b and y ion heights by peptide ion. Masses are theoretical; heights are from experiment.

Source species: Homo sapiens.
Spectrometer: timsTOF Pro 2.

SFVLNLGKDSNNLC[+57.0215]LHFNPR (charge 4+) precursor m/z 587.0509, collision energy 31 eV
235.108 = 62 <b2>
272.172 = 31 <y2>
334.176 = 59 <b3>
335.675 = 68 <y5²⁺>
386.215 = 100 <y3>
392.217 = 75 <y6²⁺>
472.232 = 40 <y7²⁺>
528.774 = 33 <y8²⁺>
533.283 = 93 <y4>
585.795 = 12 <y9²⁺>
642.817 = 48 <y10²⁺>
670.342 = 55 <y5>
686.333 = 58 <y11²⁺>
743.846 = 73 <y12²⁺>
783.426 = 40 <y6>
807.894 = 52 <y13²⁺>
836.405 = 99 <y14²⁺>
892.947 = 52 <y15²⁺>
943.457 = 27 <y7>
1056.541 = 27 <y8>
1170.584 = 13 <y9>
1486.686 = 36 <y12>

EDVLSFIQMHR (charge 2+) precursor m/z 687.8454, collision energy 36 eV
245.077 = 43 <b2>
344.145 = 68 <b3>
443.218 = 42 <y3>
457.229 = 8 <b4>
544.261 = 31 <b5>
571.277 = 100 <y4>
684.361 = 63 <y5>
691.330 = 16 <b6>
831.429 = 52 <y6>
918.461 = 44 <y7>
1031.546 = 41 <y8>
1130.614 = 8 <y9>

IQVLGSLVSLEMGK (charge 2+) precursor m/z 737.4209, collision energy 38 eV
242.150 = 43 <b2>
335.175 = 28 <y3>
341.218 = 100 <b3>
454.302 = 13 <b4>
464.217 = 17 <y4>
511.324 = 35 <b5>
577.301 = 39 <y5>
598.356 = 49 <b6>
664.333 = 36 <y6>
763.402 = 38 <y7>
876.486 = 28 <y8>
963.518 = 24 <y9>
1020.539 = 48 <y10>
1133.623 = 33 <y11>
1232.692 = 8 <y12>

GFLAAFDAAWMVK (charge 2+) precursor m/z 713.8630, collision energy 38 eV
205.097 = 26 <b2>
246.181 = 28 <y2>
318.181 = 67 <b3>
377.222 = 43 <y3>
389.218 = 10 <b4>
460.255 = 57 <b5>
563.301 = 35 <y4>
705.375 = 44 <y6>
793.388 = 24 <b8>
820.402 = 21 <y7>
967.471 = 100 <y8>
1038.508 = 33 <y9>
1109.545 = 25 <y10>